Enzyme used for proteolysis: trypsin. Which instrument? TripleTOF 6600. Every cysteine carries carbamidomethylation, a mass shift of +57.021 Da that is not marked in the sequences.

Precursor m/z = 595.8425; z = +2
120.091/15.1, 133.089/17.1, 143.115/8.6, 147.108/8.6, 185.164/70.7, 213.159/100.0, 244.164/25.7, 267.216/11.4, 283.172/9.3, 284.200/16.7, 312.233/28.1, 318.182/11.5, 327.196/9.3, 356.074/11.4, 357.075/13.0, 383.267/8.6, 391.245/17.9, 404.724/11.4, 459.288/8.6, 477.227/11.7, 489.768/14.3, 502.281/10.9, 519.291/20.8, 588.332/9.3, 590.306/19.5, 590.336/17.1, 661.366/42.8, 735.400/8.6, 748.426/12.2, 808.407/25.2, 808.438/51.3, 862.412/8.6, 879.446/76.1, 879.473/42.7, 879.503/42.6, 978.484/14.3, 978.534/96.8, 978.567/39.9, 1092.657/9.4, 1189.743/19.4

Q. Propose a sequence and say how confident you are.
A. {"VLVAFAAQFPK": "high, 90%"}

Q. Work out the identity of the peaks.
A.
147.108: y(1)
185.164: a(2)
213.159: b(2)
244.164: y(2)
284.200: LVA internal
312.233: b(3)
318.182: VAF internal
383.267: b(4)
391.245: y(3)
404.724: y(7)^2
489.768: y(9)^2
502.281: y(4)-NH3
519.291: y(4)
590.336: y(5)
661.366: y(6)
808.438: y(7)
879.473: y(8)
978.534: y(9)